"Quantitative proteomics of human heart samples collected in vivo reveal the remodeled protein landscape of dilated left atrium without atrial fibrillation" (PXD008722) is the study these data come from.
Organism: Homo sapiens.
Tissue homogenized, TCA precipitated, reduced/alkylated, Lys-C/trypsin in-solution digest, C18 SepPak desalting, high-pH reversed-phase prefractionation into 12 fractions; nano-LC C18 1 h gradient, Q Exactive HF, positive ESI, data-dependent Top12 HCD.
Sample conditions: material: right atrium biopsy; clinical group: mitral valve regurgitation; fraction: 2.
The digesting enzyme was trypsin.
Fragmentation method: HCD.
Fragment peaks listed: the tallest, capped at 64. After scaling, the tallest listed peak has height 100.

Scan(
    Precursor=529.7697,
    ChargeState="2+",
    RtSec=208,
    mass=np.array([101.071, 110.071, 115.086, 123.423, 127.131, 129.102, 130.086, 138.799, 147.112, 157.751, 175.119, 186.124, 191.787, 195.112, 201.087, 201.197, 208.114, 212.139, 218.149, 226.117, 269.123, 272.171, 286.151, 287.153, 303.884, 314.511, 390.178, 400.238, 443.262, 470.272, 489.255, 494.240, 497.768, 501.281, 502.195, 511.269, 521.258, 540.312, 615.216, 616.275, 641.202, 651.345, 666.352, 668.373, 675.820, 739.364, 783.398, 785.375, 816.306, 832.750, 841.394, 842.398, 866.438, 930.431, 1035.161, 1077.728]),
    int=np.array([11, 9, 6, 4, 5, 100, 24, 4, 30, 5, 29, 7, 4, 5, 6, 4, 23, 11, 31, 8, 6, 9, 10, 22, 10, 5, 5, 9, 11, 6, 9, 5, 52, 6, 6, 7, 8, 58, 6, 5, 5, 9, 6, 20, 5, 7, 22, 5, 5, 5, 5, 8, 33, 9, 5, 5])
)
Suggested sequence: KM(+15.99)DQPPQAK
ID confidence: confident, 99%
Mods: oxidation on M2
Monoisotopic mass: 1057.5226 Da
Share of listed intensity explained: 60%
Bonds covered: 7 of 8
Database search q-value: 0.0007
Source protein: Heat shock 70 kDa protein 4 (HSPA4, P34932)
Location: 560-568
Residues the ladder does not order: P6-Q7
Peak annotations: 129.102 (y1-H2O+), 540.312 (y5+), 497.768 (precursor-CH4SO++), 866.438 (y8-CH4SO+), 218.149 (y2+), 147.112 (y1+), 130.086 (y1-NH3+), 783.398 (y7+), 668.373 (y6+), 443.262 (y4+), 101.071 (Q immonium), 212.139 (b2-CH4SO+), 930.431 (y8+), 651.345 (y6-NH3+), 521.258 (precursor-NH3++), 502.195 (b4-NH3+), 616.275 (b5+)